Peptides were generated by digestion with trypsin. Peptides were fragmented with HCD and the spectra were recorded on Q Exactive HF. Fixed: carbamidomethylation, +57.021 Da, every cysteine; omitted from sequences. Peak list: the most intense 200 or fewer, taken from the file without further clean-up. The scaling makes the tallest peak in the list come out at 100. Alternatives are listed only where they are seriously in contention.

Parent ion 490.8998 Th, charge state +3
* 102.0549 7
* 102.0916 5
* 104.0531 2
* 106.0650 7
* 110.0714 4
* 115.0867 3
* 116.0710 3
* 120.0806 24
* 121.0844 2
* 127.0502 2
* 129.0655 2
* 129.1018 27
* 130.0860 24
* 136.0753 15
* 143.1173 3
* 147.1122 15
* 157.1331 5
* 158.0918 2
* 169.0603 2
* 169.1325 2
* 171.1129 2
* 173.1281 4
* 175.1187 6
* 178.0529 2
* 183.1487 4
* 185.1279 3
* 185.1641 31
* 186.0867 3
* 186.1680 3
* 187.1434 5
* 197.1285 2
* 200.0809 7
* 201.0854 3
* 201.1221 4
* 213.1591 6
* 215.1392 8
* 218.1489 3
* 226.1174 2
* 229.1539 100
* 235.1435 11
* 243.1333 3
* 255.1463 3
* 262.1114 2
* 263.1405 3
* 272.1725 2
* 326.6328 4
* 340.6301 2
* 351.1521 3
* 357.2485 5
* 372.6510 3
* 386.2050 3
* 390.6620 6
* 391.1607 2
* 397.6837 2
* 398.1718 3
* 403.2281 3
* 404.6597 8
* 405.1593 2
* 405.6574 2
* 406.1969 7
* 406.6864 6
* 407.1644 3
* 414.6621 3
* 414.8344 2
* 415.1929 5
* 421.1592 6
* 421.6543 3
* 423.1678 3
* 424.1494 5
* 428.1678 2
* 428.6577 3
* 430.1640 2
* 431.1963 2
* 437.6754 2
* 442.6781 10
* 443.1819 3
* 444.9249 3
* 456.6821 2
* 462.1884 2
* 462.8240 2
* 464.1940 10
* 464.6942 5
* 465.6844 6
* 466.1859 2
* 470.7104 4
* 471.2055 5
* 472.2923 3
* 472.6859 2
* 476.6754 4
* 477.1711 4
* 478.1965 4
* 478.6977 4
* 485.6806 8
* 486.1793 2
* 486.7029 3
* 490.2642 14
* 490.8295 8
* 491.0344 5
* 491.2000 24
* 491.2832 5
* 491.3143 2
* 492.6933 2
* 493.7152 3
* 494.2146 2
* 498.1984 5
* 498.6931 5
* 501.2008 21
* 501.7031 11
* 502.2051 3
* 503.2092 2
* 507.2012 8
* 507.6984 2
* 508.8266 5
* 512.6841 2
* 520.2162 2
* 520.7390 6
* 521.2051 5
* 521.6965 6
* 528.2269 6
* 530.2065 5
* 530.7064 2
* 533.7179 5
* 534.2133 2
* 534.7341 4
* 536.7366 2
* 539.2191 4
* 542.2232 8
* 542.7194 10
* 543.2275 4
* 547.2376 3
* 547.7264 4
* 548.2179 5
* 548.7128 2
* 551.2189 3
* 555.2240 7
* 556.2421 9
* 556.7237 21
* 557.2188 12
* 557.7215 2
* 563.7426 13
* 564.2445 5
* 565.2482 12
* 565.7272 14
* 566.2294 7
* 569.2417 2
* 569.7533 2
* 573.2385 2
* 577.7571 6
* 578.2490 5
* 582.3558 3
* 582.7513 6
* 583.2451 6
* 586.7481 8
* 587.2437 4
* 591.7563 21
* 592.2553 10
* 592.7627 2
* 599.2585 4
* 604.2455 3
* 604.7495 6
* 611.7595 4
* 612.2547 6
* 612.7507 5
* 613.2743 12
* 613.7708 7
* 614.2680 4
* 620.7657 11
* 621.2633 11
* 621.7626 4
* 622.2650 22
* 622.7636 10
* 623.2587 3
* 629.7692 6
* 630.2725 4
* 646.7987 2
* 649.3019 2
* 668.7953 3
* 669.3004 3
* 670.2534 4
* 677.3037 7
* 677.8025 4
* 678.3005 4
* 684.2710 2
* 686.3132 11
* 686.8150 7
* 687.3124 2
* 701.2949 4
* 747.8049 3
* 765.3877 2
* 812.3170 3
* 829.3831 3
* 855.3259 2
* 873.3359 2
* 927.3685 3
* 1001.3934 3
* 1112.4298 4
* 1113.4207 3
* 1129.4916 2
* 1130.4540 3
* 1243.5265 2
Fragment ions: no assignments
Candidate: not identified
Measured neutral mass: 1469.678 Da